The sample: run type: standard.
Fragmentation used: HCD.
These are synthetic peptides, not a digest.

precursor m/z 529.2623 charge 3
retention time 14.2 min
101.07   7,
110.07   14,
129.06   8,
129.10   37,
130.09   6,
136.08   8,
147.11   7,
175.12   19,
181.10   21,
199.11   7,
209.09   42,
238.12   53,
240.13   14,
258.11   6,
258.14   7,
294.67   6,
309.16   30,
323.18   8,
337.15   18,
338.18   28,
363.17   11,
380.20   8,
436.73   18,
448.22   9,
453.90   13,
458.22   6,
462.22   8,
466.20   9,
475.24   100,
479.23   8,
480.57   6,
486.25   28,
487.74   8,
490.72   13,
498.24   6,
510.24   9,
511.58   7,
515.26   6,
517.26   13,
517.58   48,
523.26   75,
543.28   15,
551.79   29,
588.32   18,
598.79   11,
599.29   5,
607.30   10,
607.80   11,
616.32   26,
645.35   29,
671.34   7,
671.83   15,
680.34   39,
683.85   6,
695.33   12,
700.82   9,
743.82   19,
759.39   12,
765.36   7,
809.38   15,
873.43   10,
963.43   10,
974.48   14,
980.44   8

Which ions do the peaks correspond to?
175.12 y1 +R, 338.18 y2 +Y, 475.24 y3 +H, 238.12 y3 2+, 588.32 y4 +I, 294.67 y4 2+, 645.35 y5 +G, 323.18 y5 2+, 759.39 y6 +N, 380.20 y6 2+, 873.43 y7 +N, 974.48 y8 +T, 487.74 y8 2+, 551.79 y9 2+ +K, 616.32 y10 2+ +E, 680.34 y12 2+ +GA, 453.90 y12 3+, 486.25 y13 3+ +P, 458.22 y3-NH3, 479.23 y8-NH3 2+, 543.28 y9-NH3 2+, 607.30 y10-H2O 2+, 607.80 y10-NH3 2+, 671.34 y12-H2O 2+, 671.83 y12-NH3 2+, 209.09 b2-H2O, 337.15 b4-H2O, 466.20 b5-H2O, 695.33 b7-H2O, 809.38 b8-H2O, 462.22 b9-H2O 2+, 980.44 b10-H2O, 490.72 b10-H2O 2+, 199.11 a2, 523.26 parent-H2O 3+, 101.07 internal-GA-CO, 129.06 internal-GA, 240.13 internal-EK-H2O, 258.11 internal-GAE, 258.14 internal-EK, 110.07 imm. H, 136.08 imm. Y

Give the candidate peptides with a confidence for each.
EPGAEKTNNGIHYR
Match probability: 99%